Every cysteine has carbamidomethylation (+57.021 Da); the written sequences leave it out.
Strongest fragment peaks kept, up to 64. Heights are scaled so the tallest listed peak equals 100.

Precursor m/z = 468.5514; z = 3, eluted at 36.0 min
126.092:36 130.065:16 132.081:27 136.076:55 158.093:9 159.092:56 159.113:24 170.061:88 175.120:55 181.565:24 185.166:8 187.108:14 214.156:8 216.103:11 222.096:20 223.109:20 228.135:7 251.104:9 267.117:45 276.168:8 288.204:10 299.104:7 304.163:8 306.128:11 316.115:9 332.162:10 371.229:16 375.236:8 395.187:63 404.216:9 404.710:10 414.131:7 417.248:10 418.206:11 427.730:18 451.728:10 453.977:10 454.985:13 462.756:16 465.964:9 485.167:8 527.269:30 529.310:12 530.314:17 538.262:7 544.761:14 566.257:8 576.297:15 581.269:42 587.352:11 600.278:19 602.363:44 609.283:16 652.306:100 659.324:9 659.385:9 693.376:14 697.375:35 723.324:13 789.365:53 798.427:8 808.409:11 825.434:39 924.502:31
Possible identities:
* WEDALHAYNER: firm
Modifications: none; Monoisotopic mass: 1402.6266 Da; Matched intensity: 38%; Backbone bonds with an ion: 9 of 10; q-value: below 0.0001; Protein: Serine/threonine-protein kinase TOR1 (TOR1, P35169); Organism: Saccharomyces cerevisiae; Stretches of unproven order: D3-A4
Fragment ions:
652.306  y5
395.187  y6^2
159.092  imm W
136.076  imm Y
175.120  y1
789.365  y6
581.269  y4
600.278  y10-18^2
609.283  y10^2
544.761  y9^2
418.206  y3
451.728  y7^2
158.093  y1-17
316.115  EDA internal
304.163  y2

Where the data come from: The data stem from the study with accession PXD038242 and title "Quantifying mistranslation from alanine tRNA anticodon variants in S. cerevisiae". The origin of the sample is Saccharomyces cerevisiae. The sample: material: cells; medium: medium lacking leucine and uracil. Digest: trypsin. The instrument was Orbitrap Eclipse, and the fragmentation method was HCD.